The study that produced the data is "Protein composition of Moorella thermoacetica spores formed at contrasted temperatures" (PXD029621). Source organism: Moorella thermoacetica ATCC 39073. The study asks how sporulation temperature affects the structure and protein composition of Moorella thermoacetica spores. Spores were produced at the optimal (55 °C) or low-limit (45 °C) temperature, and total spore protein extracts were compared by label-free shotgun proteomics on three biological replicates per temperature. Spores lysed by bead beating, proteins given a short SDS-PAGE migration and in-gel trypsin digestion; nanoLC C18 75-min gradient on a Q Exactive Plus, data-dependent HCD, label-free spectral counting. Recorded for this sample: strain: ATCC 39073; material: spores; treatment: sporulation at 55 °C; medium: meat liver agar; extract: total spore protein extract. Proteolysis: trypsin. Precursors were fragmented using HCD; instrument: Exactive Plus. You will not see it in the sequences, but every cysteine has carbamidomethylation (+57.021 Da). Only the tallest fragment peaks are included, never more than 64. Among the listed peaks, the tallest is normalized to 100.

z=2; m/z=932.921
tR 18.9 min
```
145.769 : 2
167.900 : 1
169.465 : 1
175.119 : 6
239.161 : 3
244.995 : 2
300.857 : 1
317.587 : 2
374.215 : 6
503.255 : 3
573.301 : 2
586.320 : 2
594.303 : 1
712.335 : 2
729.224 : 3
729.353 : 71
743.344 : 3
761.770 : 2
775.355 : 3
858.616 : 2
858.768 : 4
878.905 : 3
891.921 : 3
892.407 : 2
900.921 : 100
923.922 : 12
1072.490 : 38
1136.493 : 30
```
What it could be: {"VSEREATM[Oxidation]TDPEEAQR": "fairly confident"}
Modifications: oxidation on M8 | Monoisotopic mass: 1863.8269 Da | Stretches of unproven order: V1-E3, R4-D10, P11-E12, A14-Q15
Peak assignments: 175.119: y1; 374.215: y3; 503.255: y4; 712.335: y6-NH3; 729.353: y6; 775.355: y13^2; 900.921: parent-CH4SO^2; 923.922: parent-H2O^2; 1072.490: b10-CH4SO; 1136.493: b10